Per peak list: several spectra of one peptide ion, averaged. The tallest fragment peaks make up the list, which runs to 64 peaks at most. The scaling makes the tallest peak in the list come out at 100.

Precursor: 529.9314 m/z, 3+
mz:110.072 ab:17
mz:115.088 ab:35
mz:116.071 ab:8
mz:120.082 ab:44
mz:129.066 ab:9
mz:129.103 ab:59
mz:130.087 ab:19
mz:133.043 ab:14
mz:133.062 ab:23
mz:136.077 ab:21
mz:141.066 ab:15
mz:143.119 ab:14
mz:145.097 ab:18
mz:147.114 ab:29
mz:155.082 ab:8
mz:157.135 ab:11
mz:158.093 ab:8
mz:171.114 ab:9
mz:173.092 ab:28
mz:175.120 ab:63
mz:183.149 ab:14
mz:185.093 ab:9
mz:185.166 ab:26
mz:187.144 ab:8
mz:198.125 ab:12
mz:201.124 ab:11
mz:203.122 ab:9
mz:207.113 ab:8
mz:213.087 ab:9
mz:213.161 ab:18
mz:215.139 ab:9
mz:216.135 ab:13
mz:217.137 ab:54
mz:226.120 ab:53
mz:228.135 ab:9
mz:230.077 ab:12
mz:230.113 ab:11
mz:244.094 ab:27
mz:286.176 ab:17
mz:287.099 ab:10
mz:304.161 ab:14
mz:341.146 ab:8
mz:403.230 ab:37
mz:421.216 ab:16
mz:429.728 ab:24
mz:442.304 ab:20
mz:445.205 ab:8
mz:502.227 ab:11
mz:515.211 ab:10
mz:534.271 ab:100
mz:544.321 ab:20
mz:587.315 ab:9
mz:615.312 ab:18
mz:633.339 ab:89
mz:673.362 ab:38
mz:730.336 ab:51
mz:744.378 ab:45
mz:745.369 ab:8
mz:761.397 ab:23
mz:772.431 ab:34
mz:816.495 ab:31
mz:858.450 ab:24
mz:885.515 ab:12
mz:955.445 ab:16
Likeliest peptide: SKNN[+0.9840]GIDPQVMVER (85%); alternatively SKN[+0.9840]NGIDPQVMVER (10%)
The doubt is over which residue is modified.
Monoisotopic mass: 1586.7723 Da | Order taken from the database: S1-K2, N3-N4
Identified fragments under the best match: y1-NH3 at 158.093; y1 at 175.120; b2-H2O at 198.125; b2 at 216.135; NN[+0.9840]G internal at 287.099; y2 at 304.161; DPQ internal at 341.146; y3 at 403.230; y7-NH3^2 at 421.216; y7^2 at 429.728; b4 at 445.205; b5 at 502.227; y4 at 534.271; a6 at 587.315; b6 at 615.312; y5 at 633.339; b7 at 730.336; y6-NH3 at 744.378; y6-NH3 iso1 at 745.369; y6 at 761.397; y7 at 858.450; b9 at 955.445

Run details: The sample analysed here came from Escherichia coli. The method of fragmentation was HCD.